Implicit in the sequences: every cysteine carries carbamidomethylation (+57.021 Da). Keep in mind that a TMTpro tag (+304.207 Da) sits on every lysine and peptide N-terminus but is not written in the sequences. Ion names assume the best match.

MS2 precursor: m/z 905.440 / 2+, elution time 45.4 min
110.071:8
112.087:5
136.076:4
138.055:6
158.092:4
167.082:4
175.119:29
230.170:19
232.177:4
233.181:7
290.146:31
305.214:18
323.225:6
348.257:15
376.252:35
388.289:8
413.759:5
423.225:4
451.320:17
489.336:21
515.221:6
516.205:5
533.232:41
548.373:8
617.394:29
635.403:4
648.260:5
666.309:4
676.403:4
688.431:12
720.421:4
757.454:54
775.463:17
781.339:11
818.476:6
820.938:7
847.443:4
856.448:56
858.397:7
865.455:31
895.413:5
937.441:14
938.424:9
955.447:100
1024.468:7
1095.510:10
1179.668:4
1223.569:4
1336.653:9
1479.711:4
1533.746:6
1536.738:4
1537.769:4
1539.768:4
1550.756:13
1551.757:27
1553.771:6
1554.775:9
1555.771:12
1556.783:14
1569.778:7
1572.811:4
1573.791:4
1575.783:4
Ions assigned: 175.119 y1, 290.146 y2, 533.232 y4, 648.260 y5, 858.397 y7, 955.447 y8, 376.252 b1, 489.336 b2, 617.394 b3, 688.431 b4, 158.092 y1-NH3, 515.221 y4-H2O, 516.205 y4-NH3, 937.441 y8-H2O, 938.424 y8-NH3, 1024.468 y9-H3PO4, 1095.510 y10-H3PO4, 1223.569 y11-H3PO4, 1336.653 y12-H3PO4, 757.454 b5-H3PO4, 1179.668 b9-H3PO4, 1537.769 b12-H3PO4, 348.257 a1, 856.448 precursor-H3PO4 2+, 423.225 int PPLD, 666.309 int PPLDQD, 112.087 imm R-NH3, 305.214 cleaved tag
Peptide call: ALQAS(ph)PPLDQDDR
Match probability: 99%
Other candidates: n/a
Chemical formula: C67[13C]7H122N19[15N]2O29P
Monoisotopic mass: 1808.8630 Da
Backbone bonds with an ion: 10 of 12
Organism: Homo sapiens
Measured neutral mass: 1808.865 Da
Specificity: one end was not made by the enzyme
Residues the ladder does not order: P7-L8, Q10-D11

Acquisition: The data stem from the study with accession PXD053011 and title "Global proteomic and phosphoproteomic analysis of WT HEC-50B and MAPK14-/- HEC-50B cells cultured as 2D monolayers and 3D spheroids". This one is from Homo sapiens. The sample: strain: HEC-50B; material: cells; time: 12 days culture; extract: phosphopeptides (Fe-NTA enrichment); mixed conditions: wild type and MAPK14 knockout, 2D monolayer and 3D spheroid; fraction: 4. The protease here was trypsin. Fragment spectra were generated by HCD and measured on Orbitrap Exploris 480.